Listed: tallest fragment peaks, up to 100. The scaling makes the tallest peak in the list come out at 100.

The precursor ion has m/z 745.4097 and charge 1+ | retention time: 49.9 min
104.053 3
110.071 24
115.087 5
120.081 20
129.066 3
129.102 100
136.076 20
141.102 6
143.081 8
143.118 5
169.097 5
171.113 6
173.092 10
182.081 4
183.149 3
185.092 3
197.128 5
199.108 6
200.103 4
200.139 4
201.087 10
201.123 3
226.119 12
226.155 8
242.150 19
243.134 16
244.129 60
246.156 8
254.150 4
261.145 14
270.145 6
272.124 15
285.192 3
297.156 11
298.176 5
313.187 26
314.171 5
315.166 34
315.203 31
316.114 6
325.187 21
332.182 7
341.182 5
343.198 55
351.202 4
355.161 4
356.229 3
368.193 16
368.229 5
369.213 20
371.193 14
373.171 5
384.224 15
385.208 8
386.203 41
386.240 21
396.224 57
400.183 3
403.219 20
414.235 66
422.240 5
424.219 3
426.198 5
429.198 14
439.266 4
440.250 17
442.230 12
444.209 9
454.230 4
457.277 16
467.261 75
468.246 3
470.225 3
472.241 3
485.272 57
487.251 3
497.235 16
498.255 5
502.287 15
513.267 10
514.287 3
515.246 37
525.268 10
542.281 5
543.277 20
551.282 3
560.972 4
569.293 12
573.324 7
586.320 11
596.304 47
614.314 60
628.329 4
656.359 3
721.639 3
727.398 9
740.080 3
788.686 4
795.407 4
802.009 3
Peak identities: 261.145 [y2]; 332.182 [y3]; 403.219 [y4]; 502.287 [y5]; 573.324 [y6]; 173.092 [b2]; 244.129 [b3]; 343.198 [b4]; 414.235 [b5]; 485.272 [b6]; 614.314 [b7]; 243.134 [y2-H2O]; 314.171 [y3-H2O]; 385.208 [y4-H2O]; 325.187 [b4-H2O]; 396.224 [b5-H2O]; 467.261 [b6-H2O]; 596.304 [b7-H2O]; 315.203 [a4]; 386.240 [a5]; 457.277 [a6]; 586.320 [a7]; 727.398 [p-H2O]; 115.087 [internal AA-CO]; 143.081 [internal AA]; 143.118 [internal AV-CO]; 171.113 [internal AV]; 201.087 [internal AE]; 242.150 [internal AAV]; 272.124 [internal AAE]; 313.187 [internal AAVA]; 371.193 [internal VAAE]
Best candidate: TAAVAAEL
P(correct): 0.99
PTMs: none
Elemental formula: C32H56N8O12
Theoretical neutral mass: 744.4018 Da
Precursor mass error: +0.9 ppm
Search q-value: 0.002
Order taken from the database: T1-A2

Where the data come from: Species in the dataset: Homo sapiens and Human immunodeficiency virus 1. Sample conditions: strain: CD4.221-C*12:02; material: B lymphoblastoid cells; treatment: HIV-1 NL4-3 PolV472A infection; genotype: virus Pol V472A mutant; time: 3 days post infection; extract: HLA class I peptides (W6/32 immunoprecipitation); fraction: even fraction pool. No digest: the peptides were measured without adding a protease. The measurements were made on Q Exactive HF.